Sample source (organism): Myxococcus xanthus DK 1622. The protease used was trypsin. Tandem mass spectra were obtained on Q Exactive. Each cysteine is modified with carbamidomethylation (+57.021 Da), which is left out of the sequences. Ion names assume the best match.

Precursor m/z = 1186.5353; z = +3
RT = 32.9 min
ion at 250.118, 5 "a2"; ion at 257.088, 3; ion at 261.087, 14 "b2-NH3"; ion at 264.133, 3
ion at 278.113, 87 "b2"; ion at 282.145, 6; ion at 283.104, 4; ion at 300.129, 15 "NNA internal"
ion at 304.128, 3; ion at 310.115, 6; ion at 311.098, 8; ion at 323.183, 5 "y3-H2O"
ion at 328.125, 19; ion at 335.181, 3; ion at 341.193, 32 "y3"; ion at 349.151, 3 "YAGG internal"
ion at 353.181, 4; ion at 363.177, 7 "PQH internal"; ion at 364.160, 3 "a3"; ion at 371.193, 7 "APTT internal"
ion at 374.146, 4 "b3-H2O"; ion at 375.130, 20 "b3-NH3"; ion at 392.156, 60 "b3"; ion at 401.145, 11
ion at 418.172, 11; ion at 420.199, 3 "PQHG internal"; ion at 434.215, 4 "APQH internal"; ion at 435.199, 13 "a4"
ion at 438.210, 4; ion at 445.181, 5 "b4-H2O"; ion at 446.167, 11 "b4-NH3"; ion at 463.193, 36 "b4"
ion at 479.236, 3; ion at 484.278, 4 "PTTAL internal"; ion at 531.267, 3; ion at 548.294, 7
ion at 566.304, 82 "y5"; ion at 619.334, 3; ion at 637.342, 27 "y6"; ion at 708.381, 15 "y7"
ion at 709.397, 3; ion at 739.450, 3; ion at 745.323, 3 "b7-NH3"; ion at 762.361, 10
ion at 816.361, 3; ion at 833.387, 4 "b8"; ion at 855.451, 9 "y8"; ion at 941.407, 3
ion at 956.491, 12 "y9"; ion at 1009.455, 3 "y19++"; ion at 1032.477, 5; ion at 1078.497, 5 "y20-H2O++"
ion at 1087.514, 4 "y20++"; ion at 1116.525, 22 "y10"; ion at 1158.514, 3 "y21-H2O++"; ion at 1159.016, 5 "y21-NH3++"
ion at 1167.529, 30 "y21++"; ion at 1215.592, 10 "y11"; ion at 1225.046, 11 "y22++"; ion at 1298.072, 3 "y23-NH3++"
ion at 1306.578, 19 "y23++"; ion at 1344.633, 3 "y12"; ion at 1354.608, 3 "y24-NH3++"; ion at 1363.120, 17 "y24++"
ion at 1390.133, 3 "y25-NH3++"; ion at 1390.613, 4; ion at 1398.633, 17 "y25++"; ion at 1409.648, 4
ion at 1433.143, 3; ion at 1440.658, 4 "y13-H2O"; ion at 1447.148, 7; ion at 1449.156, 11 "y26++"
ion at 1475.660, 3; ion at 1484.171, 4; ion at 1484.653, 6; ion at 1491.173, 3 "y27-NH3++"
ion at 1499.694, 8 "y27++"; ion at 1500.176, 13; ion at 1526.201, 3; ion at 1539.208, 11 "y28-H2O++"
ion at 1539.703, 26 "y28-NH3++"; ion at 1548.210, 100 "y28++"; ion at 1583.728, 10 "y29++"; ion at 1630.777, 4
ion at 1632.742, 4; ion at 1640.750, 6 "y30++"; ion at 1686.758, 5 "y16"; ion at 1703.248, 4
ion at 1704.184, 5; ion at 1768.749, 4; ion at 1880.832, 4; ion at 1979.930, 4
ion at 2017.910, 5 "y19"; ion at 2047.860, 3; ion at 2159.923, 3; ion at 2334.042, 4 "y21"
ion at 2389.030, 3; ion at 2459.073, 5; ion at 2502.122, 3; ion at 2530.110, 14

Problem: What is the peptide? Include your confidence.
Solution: YNNAPTTALYDCRPYAGGNNEVCTFAAPQHGK
Confidence: very strong

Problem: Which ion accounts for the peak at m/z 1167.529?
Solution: The identity of the m/z 1167.529 peak is y21++: the last 21 residues (CRPYAGGNNEVCTFAAPQHGK), charge 2+.

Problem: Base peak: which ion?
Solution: The ion y28++ accounts for m/z 1548.210: the last 28 residues (PTTALYDCRPYAGGNNEVCTFAAPQHGK), charge 2+.

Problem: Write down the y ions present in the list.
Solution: y3, y5, y6, y7, y8, y9, y10, y11, y12, y16, y19, y20, y21, y22, y23, y24, y25, y26, y27, y28, y29 and y30.